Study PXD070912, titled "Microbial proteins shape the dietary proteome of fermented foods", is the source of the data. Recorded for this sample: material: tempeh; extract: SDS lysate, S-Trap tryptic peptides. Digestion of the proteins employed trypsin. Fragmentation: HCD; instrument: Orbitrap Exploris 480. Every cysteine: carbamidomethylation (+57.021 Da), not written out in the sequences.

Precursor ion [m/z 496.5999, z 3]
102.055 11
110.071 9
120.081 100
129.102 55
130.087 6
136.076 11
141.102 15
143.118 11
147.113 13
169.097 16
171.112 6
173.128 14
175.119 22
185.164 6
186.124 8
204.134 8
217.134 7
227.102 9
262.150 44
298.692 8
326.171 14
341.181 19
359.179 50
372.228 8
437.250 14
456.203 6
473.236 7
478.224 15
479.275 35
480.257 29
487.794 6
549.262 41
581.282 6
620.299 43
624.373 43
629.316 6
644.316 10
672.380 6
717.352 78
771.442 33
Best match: LGKPEVFPAATDSR
Estimated probability: 0.99
Next best: none found
Molecular formula: C66H106N18O21; Theoretical neutral mass: 1486.7780 Da; Matched intensity: 69%; Neutral mass: 1486.778 Da; Stretches of unproven order: L1-G2, K3-V6, T11-D12
What each peak is: 175.119 y1+, 262.150 y2+, 478.224 y4+, 549.262 y5+, 620.299 y6+, 717.352 y7+, 359.179 y7++, 171.112 b2+, 624.373 b6+, 771.442 b7+, 141.102 b3-H2O++, 143.118 a2+, 169.097 internal PA, 186.124 internal GK, 227.102 internal PE, 326.171 internal PEV, 341.181 internal PAAT, 473.236 internal PEVF, 102.055 imm(E), 120.081 imm(F)